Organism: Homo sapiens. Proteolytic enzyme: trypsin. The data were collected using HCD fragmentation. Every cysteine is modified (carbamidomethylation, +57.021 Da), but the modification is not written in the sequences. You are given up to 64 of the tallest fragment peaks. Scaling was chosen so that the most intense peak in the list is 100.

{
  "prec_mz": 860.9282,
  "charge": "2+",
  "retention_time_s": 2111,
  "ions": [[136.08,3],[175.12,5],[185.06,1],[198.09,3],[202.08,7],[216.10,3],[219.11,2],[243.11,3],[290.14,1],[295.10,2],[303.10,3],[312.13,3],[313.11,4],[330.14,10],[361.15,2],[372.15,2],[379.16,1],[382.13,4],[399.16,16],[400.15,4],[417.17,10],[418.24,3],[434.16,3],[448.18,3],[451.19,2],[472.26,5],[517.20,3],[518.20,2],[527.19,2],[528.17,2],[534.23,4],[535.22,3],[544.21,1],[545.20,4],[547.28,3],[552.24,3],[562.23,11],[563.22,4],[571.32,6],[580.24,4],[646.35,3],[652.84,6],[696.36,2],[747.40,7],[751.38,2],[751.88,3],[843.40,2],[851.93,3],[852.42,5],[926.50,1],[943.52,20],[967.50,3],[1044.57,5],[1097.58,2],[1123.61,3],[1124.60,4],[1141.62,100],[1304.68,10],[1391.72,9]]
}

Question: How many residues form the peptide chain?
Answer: 15 residues.

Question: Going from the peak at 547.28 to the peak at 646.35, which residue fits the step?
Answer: Difference 99.07, in line with valine (V) (residue mass 99.07).

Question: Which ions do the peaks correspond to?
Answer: 136.08 (imm Y) | 175.12 (y(1)) | 185.06 (b(2)-17) | 198.09 (internal QS-18) | 202.08 (b(2)) | 216.10 (internal QS) | 243.11 (internal NQ) | 290.14 (y(2)) | 312.13 (b(3)-18) | 313.11 (b(3)-17) | 330.14 (b(3)) | 361.15 (internal QSY-18) | 379.16 (internal QSY) | 399.16 (b(4)-18) | 400.15 (b(4)-17) | 417.17 (b(4)) | 418.24 (y(3)) | 472.26 (y(8)^2) | 547.28 (y(4)) | 552.24 (a(5)) | 562.23 (b(5)-18) | 571.32 (y(10)^2) | 580.24 (b(5)) | 646.35 (y(5)) | 652.84 (y(11)^2) | 696.36 (y(12)^2) | 747.40 (y(6)) | 751.38 (y(13)-18^2) | 751.88 (y(13)-17^2) | 851.93 (precursor-18^2) | 852.42 (precursor-17^2) | 926.50 (y(8)-17) | 943.52 (y(8)) | 1044.57 (y(9)) | 1123.61 (y(10)-18) | 1124.60 (y(10)-17) | 1141.62 (y(10)) | 1304.68 (y(11)) | 1391.72 (y(12))

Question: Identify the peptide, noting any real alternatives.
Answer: SNQSYPTPVTVEKDR, 99%

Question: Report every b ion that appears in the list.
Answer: b2, b3, b4 and b5.